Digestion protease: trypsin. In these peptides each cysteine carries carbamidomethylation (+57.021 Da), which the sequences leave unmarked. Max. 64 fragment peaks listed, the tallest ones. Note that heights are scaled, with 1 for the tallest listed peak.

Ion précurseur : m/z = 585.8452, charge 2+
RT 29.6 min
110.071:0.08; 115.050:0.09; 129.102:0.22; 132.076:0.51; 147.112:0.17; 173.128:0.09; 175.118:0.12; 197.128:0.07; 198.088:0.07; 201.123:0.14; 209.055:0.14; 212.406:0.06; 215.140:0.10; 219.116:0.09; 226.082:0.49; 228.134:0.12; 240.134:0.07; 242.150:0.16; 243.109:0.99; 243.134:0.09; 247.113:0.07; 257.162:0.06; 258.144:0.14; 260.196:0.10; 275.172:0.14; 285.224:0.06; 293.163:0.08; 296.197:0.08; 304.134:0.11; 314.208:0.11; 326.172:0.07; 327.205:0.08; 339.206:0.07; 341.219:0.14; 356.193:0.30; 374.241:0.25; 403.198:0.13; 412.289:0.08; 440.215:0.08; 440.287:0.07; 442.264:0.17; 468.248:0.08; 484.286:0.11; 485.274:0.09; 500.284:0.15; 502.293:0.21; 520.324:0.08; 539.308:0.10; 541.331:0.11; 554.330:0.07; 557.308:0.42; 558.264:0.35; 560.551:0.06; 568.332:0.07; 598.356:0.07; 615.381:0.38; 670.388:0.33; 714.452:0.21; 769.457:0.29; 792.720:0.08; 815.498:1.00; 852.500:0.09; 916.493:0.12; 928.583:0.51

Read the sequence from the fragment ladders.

Precursor neutral mass is 1169.676 Da (m/z 585.8452, charge state 2+).

The y-ion series, read from the C-terminus, with a start of 19.018 (water plus a proton):
y1 147.112: +128.094 = K
y2 275.172: +128.060 = Q
y3 374.241: +99.069 = V
y4 502.293: +128.052 = Q
y5 615.381: +113.088 = L/I
y6 714.452: +99.071 = V
y7 815.498: +101.046 = T
y8 928.583: +113.085 = L/I
Gap from the last y ion to MH+: 242.10 = possibly N + Q

For the b series, read from the N-terminus and start from a proton (1.007):
b2 243.109: +242.102 = possibly N + Q
b3 356.193: +113.084 = L/I

The steps fix <gap 242.102>LTVLQVQK, where a mass stands for residues that they leave open. I and L are not distinguished.

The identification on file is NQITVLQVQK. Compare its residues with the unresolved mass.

242.102 = NQ (calculated 242.102)
Calculated mass 1169.677 Da; observed 1169.676 Da.

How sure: very strong, 99%
Assigned peaks: y1-H2O = 129.102, y1 = 147.112, int. TV-CO = 173.128, int. IT-H2O = 197.128, int. TV = 201.123, int. IT = 215.140, b2-NH3 = 226.082, int. QV = 228.134, int. QI = 242.150, b2 = 243.109, y2-H2O = 257.162, y2-NH3 = 258.144, y2 = 275.172, int. ITV-H2O = 296.197, int. ITV = 314.208, int. VLQ = 341.219, b3 = 356.193, y3 = 374.241, b4-NH3 = 440.215, int. VLQV = 440.287, int. QITV = 442.264, y4-H2O = 484.286, y4-NH3 = 485.274, y4 = 502.293, y5-NH3 = 598.356, y5 = 615.381, y6 = 714.452, y7 = 815.498, y8 = 928.583